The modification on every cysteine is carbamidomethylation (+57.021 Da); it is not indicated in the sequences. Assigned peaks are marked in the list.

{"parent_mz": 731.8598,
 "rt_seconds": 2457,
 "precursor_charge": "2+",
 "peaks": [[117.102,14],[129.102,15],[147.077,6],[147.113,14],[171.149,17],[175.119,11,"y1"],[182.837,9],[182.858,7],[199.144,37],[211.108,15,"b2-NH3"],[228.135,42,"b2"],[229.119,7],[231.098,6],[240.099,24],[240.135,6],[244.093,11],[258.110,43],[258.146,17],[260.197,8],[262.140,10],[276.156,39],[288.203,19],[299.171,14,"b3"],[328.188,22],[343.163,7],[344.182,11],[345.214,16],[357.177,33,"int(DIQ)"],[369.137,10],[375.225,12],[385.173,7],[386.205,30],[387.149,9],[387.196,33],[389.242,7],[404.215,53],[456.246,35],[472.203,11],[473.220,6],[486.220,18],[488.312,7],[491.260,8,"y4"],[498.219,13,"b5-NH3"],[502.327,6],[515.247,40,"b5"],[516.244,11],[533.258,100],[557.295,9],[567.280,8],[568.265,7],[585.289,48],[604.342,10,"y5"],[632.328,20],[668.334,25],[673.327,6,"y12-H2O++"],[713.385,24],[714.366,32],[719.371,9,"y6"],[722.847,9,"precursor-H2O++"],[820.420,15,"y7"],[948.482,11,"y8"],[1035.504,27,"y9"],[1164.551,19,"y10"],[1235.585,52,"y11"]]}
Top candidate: VQAESQTDIQTSR (confidence 0.99)
Calculated monoisotopic mass: 1461.7059 Da
Bond coverage: 9 of 12
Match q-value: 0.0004
Stretches of unproven order: V1-Q2, Q10-S12

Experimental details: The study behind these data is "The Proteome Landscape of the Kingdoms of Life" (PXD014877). Recorded for this sample: organism: Gallus gallus; fraction: high-pH fraction 7. Enzyme: trypsin. Fragmentation: HCD; instrument: Q Exactive.